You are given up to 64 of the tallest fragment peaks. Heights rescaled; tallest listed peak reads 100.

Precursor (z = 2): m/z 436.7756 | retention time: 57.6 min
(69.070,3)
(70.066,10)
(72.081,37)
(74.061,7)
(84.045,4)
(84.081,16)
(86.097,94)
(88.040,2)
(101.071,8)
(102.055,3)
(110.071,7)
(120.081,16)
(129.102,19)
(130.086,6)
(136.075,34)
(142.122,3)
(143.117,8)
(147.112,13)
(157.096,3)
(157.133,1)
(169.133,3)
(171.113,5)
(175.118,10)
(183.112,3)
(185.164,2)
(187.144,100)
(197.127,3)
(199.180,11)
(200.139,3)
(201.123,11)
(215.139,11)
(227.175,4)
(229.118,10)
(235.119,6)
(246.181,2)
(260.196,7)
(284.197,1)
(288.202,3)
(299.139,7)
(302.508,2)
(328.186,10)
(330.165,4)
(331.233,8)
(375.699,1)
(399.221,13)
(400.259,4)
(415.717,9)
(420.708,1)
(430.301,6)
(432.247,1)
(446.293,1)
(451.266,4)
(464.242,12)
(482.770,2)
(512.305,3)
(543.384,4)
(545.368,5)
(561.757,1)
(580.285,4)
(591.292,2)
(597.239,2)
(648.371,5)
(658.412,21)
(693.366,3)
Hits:
1) TIDIVALK (prob. 0.99)
PTMs: none; Molecular formula: C40H73N9O12; Precursor error: -1.4 ppm; Intensity explained: 67%; Bonds covered: 6 of 7; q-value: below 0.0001; Residues whose order the peaks leave open: T1-I2
Marked peaks:
ion	m/z
immonium V	72.081
a1	74.061
immonium K-NH3	84.081
immonium L/I	86.097
immonium D	88.040
y1-H2O	129.102
y1-NH3	130.086
internal-VA-CO	143.117
y1	147.112
internal-VA	171.113
a2	187.144
b2-H2O	197.127
internal-ID-CO	201.123
b2	215.139
internal-ID	229.118
y2	260.196
internal-IVA	284.197
internal-DIV	328.186
b3	330.165
y3	331.233
internal-DIVA	399.221
y4	430.301
y5	543.384
y6	658.412

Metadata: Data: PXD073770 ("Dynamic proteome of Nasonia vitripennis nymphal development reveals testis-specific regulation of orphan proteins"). Sample from Nasonia vitripennis. The sample was digested using trypsin. What were the spectra measured on? Q Exactive HF.